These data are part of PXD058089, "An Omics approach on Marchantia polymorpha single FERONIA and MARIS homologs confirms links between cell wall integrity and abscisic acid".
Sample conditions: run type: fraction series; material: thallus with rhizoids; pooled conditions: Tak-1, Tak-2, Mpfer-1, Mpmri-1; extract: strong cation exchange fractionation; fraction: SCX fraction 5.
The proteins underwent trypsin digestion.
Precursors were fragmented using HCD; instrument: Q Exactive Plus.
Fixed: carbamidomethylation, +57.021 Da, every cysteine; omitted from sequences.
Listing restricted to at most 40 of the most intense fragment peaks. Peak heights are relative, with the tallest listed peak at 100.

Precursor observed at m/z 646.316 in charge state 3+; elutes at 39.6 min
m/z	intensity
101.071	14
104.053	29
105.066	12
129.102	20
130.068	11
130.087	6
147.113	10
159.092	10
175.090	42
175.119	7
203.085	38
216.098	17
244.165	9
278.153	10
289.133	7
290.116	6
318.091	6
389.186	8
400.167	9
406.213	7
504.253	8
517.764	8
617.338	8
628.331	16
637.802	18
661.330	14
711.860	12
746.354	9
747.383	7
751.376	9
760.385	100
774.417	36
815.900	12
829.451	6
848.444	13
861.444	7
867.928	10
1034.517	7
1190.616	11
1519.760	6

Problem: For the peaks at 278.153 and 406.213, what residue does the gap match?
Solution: The gap equals 128.060 and corresponds to glutamine (Q), which has a residue mass of 128.059.

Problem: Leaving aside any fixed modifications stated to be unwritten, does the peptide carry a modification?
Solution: No reportable modification.

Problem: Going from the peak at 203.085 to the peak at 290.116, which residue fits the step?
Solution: Between the peaks lies a gap of 87.031, matching serine (S), for which the residue mass is 87.032.

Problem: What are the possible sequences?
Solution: MASQPTMNSSKPATVQMK
Match confidence: 99%
Runners-up: nothing close

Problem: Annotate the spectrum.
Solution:
* 101.071 = Q immonium
* 104.053 = M immonium
* 129.102 = y1-H2O
* 130.087 = y1-NH3
* 147.113 = y1
* 175.090 = a2
* 203.085 = b2
* 216.098 = internal-SQ
* 278.153 = y2
* 290.116 = b3
* 389.186 = y3-NH3
* 400.167 = b4-H2O
* 406.213 = y3
* 661.330 = y12 2+
* 711.860 = y13 2+
* 751.376 = y14-H2O 2+
* 760.385 = y14 2+
* 774.417 = y7
* 815.900 = y15-NH3 2+
* 867.928 = y16 2+
* 1190.616 = y11
* 1519.760 = y14

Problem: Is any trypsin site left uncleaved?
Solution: Missed cleavages: none.

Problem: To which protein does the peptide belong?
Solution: Uncharacterized protein (AXG93_1860s1430, A0A176VFV6), residues 239 to 256.

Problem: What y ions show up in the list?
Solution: y1, y2, y3, y7, y11, y12, y13, y14 and y16.

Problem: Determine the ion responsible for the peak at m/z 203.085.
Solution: At m/z 203.085 the ion is b2, which denotes the first 2 residues (MA), charge 1+.